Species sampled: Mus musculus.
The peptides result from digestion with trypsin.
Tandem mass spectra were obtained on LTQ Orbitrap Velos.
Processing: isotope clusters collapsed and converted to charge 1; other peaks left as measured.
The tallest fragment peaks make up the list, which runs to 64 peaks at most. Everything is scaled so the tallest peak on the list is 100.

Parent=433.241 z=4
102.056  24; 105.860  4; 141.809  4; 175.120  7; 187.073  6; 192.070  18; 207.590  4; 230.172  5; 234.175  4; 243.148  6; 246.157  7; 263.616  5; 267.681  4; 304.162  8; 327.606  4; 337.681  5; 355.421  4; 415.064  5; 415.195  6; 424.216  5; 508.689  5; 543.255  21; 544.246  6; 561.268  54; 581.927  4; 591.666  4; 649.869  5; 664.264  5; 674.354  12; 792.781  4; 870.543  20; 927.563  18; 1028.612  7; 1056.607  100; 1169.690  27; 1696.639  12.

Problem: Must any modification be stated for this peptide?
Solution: Yes (a TMT 6/10/11-plex tag on K5).

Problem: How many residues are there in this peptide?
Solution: Its length is 12 residues.

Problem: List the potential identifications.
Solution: IRNEK(tmt)GEIEQER
Chance of being right: 0.99
Could also be: none

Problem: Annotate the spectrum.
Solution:
1056.607	b_7+
561.268	y_4+
1169.690	b_8+
102.056	immonium E
543.255	y_4-H2O+
870.543	b_5+
927.563	b_6+
674.354	y_5+
304.162	y_2+
1028.612	a_7+
175.120	y_1+
544.246	y_4-NH3+
415.195	y_3-NH3+
187.073	int. GE
649.869	b_9++
337.681	y_5++
230.172	tag ion